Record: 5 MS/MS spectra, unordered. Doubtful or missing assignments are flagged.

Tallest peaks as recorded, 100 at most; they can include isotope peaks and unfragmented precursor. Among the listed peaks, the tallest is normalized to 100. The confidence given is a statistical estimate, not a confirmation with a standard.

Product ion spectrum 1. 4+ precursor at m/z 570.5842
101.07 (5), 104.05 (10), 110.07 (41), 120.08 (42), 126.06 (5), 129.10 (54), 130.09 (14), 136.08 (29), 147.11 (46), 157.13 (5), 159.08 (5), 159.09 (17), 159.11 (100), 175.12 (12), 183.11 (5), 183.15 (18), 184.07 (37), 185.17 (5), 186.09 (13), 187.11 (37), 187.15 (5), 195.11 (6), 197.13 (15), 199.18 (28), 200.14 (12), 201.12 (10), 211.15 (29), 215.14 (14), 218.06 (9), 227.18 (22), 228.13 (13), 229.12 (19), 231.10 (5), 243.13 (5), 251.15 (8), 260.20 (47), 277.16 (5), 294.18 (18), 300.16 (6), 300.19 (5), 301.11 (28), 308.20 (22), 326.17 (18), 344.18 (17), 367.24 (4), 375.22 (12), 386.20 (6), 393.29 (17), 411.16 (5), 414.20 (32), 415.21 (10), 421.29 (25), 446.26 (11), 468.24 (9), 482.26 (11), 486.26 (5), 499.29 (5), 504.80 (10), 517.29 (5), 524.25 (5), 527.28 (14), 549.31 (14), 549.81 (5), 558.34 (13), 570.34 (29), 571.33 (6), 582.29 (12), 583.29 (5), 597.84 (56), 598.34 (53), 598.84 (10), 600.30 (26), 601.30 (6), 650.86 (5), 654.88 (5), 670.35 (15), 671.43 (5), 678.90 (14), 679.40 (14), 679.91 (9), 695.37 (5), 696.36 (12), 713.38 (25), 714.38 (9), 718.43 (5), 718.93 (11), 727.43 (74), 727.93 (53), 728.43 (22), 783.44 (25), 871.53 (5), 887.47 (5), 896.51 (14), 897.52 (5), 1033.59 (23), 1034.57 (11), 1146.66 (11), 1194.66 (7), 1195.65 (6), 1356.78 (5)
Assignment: SVIDANIIPPLIHLLSHADLK
Probability: 0.99
Runners-up: nothing close
Annotation: 110.07 is immonium H; 129.10 is y1-H2O; 130.09 is y1-NH3; 147.11 is y1; 159.11 is a2; 183.11 is int(LS-H2O); 183.15 is int(IP-CO); 186.09 is int(AN); 187.11 is b2; 195.11 is y5+++; 199.18 is int(II-CO); 200.14 is int(NI-CO); 201.12 is int(LS); 211.15 is int(IP); 227.18 is int(II); 228.13 is int(NI); 229.12 is int(ID); 251.15 is int(IH); 260.20 is y2; 300.16 is int(IDA); 300.19 is b3; 301.11 is int(DAN); 308.20 is int(IPP); 375.22 is y3; 411.16 is int(SHAD); 414.20 is int(IDAN); 446.26 is y4; 468.24 is b5-H2O; 486.26 is b5; 517.29 is y9++; 558.34 is int(PPLIH); 582.29 is b6-H2O; 583.29 is b6-H2O M+1; 600.30 is b6; 601.30 is b6 M+1; 670.35 is y6; 678.90 is y12++; 679.40 is y12++ M+1; 679.91 is y12++ M+2; 695.37 is b7-H2O; 696.36 is b7-NH3; 713.38 is b7; 714.38 is b7 M+1; 718.43 is y13-H2O++; 718.93 is y13-NH3++; 727.43 is y13++; 727.93 is y13++ M+1; 728.43 is y13++ M+2; 783.44 is y7; 896.51 is y8; 897.52 is y8 M+1; 1033.59 is y9; 1146.66 is y10; 1356.78 is y12

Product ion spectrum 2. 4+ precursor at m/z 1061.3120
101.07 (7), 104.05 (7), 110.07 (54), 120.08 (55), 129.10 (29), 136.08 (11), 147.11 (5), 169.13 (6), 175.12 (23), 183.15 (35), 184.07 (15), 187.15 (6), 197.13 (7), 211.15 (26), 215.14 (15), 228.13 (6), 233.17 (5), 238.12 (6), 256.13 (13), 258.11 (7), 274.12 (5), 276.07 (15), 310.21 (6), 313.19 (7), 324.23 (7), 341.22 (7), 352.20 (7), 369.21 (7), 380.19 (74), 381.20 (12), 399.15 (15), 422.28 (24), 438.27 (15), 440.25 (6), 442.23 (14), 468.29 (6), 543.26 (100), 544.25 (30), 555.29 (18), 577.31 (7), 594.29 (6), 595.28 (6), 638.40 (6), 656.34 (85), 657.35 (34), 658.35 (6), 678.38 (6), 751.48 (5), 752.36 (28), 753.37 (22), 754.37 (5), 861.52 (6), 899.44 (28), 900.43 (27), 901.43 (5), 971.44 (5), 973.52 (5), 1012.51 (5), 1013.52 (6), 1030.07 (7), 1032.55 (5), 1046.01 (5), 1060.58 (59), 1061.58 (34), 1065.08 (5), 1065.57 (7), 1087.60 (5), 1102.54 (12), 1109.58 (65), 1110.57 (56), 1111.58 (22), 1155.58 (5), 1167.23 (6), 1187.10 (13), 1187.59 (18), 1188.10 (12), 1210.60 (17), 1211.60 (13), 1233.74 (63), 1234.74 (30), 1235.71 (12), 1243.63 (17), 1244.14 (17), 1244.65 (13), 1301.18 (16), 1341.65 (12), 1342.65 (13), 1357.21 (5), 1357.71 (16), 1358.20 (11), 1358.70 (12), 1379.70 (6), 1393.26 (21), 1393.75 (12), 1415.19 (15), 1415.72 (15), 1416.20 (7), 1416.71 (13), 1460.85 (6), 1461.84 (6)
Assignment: LTIEDMAGGTFTISNGGVFGSLMGTPIINLPQSAVLGLHAIK via the M+1 peak
Probability: 0.35
Runners-up: another sequence or form (0.65)
Annotation: 101.07 is immonium Q; 104.05 is immonium M; 110.07 is immonium H; 120.08 is immonium F; 129.10 is y1-H2O; 147.11 is y1; 187.15 is a2; 197.13 is b2-H2O; 215.14 is b2; 310.21 is b3-H2O; 468.29 is y4; 638.40 is y6; 751.48 is y7; 971.44 is b10-H2O; 1233.74 is y12; 1234.74 is y12 M+1; 1460.85 is y14; 1461.84 is y14 M+1

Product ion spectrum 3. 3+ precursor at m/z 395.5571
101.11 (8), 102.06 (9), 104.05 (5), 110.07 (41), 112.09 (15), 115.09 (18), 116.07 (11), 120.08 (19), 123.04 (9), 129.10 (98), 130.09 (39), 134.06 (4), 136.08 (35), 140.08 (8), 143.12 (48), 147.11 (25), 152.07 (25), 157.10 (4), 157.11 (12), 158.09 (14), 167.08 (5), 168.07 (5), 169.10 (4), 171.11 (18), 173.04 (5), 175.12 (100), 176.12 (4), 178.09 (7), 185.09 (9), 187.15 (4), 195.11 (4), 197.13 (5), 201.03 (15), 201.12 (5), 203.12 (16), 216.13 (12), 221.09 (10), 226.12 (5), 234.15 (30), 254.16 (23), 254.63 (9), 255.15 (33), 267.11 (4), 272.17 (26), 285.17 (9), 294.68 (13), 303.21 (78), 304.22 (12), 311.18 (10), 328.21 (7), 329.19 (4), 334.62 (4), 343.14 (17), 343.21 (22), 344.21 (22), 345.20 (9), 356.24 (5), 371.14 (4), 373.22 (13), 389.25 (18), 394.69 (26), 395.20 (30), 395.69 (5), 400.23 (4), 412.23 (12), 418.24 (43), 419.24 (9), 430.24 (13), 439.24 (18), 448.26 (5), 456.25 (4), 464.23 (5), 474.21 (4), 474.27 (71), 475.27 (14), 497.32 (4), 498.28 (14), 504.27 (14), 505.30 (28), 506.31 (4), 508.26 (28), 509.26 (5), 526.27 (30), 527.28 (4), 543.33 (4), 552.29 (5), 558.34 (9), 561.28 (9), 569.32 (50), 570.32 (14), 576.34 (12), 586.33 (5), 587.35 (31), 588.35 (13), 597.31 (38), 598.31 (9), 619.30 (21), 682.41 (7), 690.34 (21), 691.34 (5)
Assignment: RPGQSAITTPR via the M+1 peak
Probability: 0.99
Runners-up: nothing close
Annotation: 112.09 is immonium R-NH3; 157.11 is y1-H2O; 158.09 is y1-NH3; 175.12 is y1; 176.12 is y1 M+1; 254.16 is b2; 254.63 is b5-H2O++; 255.15 is y2-NH3; 272.17 is y2; 311.18 is b3; 373.22 is y3; 439.24 is b4; 456.25 is y4-H2O; 474.27 is y4; 475.27 is y4 M+1; 498.28 is a5; 508.26 is b5-H2O; 509.26 is b5-H2O M+1; 526.27 is b5; 527.28 is b5 M+1; 569.32 is a6; 570.32 is a6 M+1; 587.35 is y5; 588.35 is y5 M+1; 597.31 is b6; 598.31 is b6 M+1

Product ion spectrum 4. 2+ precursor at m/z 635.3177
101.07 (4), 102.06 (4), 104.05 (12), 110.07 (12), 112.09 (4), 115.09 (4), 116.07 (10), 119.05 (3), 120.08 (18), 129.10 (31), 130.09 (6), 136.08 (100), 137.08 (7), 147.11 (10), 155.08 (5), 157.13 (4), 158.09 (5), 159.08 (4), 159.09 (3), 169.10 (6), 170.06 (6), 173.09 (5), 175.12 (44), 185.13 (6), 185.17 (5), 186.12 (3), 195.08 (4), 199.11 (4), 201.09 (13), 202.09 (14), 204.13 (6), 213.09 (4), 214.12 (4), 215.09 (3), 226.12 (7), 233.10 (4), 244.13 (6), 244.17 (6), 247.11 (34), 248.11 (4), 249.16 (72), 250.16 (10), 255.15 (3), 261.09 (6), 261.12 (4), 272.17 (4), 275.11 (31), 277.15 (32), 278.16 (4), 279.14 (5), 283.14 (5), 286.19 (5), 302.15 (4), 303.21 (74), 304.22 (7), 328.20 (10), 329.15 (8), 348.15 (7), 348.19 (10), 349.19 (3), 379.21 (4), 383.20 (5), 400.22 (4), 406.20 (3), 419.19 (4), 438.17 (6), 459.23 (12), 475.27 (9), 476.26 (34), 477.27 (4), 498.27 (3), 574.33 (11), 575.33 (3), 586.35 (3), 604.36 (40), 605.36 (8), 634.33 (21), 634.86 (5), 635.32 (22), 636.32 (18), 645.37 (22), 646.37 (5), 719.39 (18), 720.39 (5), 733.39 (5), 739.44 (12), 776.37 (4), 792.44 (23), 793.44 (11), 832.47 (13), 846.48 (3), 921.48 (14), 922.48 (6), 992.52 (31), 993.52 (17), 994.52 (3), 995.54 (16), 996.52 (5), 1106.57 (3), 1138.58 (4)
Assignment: ME[Methyl]YLDKPGFR
Probability: 0.85
Runners-up: another sequence or form (0.15)
Annotation: 104.05 is immonium M; 112.09 is immonium R-NH3; 120.08 is immonium F; 136.08 is immonium Y; 137.08 is immonium Y M+1; 158.09 is y1-NH3; 175.12 is y1; 247.11 is a2; 248.11 is a2 M+1; 275.11 is b2; 302.15 is int(PGF); 379.21 is y3; 438.17 is b3; 459.23 is y4-NH3; 476.26 is y4; 477.27 is y4 M+1; 498.27 is y8++; 604.36 is y5; 605.36 is y5 M+1; 635.32 is precursor++; 719.39 is y6; 720.39 is y6 M+1; 776.37 is b6-H2O; 832.47 is y7; 995.54 is y8; 1138.58 is y9

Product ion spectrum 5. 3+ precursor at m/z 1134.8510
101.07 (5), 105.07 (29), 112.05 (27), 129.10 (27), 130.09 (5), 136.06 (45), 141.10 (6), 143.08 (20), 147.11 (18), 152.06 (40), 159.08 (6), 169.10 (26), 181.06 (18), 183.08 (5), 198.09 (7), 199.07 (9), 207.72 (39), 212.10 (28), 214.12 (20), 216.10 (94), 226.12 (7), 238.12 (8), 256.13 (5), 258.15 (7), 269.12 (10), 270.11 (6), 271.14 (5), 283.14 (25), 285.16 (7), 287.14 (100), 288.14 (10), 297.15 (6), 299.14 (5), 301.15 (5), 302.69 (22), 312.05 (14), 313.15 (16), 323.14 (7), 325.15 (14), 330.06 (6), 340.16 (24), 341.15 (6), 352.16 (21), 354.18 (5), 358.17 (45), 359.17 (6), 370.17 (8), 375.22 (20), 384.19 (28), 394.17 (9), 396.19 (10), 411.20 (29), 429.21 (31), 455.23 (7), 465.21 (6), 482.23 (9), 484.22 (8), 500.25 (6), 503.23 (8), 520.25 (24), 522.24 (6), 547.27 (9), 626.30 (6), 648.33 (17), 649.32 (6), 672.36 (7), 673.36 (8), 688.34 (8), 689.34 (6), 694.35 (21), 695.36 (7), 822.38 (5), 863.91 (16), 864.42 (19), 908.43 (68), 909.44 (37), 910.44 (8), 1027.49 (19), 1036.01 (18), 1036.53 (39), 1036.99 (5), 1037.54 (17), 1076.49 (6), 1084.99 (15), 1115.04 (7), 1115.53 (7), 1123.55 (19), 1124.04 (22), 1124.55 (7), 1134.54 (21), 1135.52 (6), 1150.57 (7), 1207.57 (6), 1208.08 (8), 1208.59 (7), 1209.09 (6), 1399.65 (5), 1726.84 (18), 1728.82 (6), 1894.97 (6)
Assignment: SQAAAASGASSPAPNAS[Phospho]PAPASSAYNKPYTGDVEK via the M+2 peak
Probability: 0.95
Runners-up: nothing close
Annotation: 101.07 is immonium Q; 129.10 is y1-H2O; 130.09 is y1-NH3; 141.10 is int(PA-CO); 143.08 is int(AA); 147.11 is y1; 159.08 is int(AS); 169.10 is int(PA); 198.09 is b2-H2O; 199.07 is b2-NH3; 212.10 is int(PN); 214.12 is int(AAA); 216.10 is b2; 238.12 is int(SPA-H2O); 256.13 is int(SPA); 258.15 is y2-H2O; 269.12 is b3-H2O; 270.11 is b3-NH3; 271.14 is int(QAA); 283.14 is int(APN); 285.16 is int(AAAA); 287.14 is b3; 288.14 is b3 M+1; 301.15 is int(AAAS); 340.16 is b4-H2O; 341.15 is b4-NH3; 354.18 is int(APNA); 358.17 is b4; 359.17 is b4 M+1; 375.22 is y3; 411.20 is b5-H2O; 429.21 is b5; 482.23 is b6-H2O; 500.25 is b6; 547.27 is y5; 648.33 is y6; 908.43 is y8; 909.44 is y8 M+1; 910.44 is y8 M+2; 1036.53 is y9; 1123.55 is y22-H3PO4++; 1124.04 is y22-H3PO4++ M+1; 1124.55 is y22-H3PO4++ M+2; 1150.57 is y10; 1207.57 is y24-H3PO4++; 1208.08 is y24-H3PO4++ M+1; 1208.59 is y24-H3PO4++ M+2; 1209.09 is y24-H3PO4++ M+3; 1726.84 is y16

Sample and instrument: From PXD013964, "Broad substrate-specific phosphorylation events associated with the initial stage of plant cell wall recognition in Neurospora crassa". In terms of species, the sample is from Neurospora crassa. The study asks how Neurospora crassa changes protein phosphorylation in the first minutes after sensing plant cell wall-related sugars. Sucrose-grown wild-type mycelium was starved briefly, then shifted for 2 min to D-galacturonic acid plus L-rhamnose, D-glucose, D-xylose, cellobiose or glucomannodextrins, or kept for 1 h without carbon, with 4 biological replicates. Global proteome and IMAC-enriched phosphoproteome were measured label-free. The protein sample was treated with trypsin for digestion. The mass spectrometer used for acquisition was Q Exactive.